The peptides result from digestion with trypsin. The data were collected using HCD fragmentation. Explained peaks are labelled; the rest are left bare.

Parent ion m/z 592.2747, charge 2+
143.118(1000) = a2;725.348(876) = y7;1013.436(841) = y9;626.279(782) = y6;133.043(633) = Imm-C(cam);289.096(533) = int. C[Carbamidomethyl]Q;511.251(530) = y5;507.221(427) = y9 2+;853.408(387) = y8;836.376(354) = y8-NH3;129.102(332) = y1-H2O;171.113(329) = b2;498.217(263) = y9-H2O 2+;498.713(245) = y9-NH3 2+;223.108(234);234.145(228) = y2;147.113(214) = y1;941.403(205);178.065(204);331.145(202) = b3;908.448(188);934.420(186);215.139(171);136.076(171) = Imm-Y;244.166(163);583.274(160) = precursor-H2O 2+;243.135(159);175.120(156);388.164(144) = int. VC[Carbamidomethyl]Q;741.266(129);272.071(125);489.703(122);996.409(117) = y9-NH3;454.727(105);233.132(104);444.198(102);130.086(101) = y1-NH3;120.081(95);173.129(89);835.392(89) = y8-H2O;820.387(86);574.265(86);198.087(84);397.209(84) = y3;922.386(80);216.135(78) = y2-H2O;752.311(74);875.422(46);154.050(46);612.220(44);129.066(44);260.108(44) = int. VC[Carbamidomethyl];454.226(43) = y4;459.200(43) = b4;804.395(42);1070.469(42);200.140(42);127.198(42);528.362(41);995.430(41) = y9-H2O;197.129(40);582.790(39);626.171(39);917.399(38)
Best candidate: AVC[Carbamidomethyl]QVDGGYSK 99%
Mods: carbamidomethylation on C3
Monoisotopic mass: 1182.5339 Da
Error: +0.8 ppm
Bond coverage: 9 of 10
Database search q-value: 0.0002
Observed mass: 1182.535 Da
Order not shown by the fragments: A1-V2